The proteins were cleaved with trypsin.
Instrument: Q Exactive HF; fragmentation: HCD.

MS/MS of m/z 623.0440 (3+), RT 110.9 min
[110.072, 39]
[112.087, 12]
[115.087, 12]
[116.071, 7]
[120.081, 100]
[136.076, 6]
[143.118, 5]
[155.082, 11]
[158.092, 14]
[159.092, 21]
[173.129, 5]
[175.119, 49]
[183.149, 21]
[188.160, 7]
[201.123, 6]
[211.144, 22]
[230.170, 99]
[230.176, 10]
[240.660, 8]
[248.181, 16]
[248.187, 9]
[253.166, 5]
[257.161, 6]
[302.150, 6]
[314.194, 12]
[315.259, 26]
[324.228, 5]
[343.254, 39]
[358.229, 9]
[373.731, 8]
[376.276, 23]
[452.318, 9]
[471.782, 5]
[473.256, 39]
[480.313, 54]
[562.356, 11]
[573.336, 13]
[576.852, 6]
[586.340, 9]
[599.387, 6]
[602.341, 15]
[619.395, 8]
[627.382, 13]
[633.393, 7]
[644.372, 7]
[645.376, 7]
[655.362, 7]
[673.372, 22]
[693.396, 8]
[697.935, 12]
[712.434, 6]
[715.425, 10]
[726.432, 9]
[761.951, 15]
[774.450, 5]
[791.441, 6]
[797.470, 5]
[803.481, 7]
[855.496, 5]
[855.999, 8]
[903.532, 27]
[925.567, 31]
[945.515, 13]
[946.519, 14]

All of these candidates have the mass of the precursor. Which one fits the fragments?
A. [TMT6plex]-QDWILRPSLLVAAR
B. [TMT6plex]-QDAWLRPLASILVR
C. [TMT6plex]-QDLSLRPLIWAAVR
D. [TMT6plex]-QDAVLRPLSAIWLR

Choose C, [TMT6plex]-QDLSLRPLIWAAVR. The matched b and y ions number 5 for A, 5 for B, 15 for C and 4 for D.

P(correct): 99%
Peaks accounted for: intact tag at 230.170 | y1 at 175.119 | b2 at 473.256 | y8 at 925.567 | b4 at 673.372 | imm W at 159.092 | y5 at 602.341 | b11++ at 761.951 | y1-NH3 at 158.092 | imm R-NH3 at 112.087 | y12++ at 697.935 | y6 at 715.425 | b3 at 586.340 | b1 at 358.229 | b10++ at 726.432 | b4-H2O at 655.362 | a4 at 645.376 | b9++ at 633.393 | y2-NH3 at 257.161 | b8++ at 576.852 | internal PLI at 324.228 | b6++ at 471.782 | b12++ at 797.470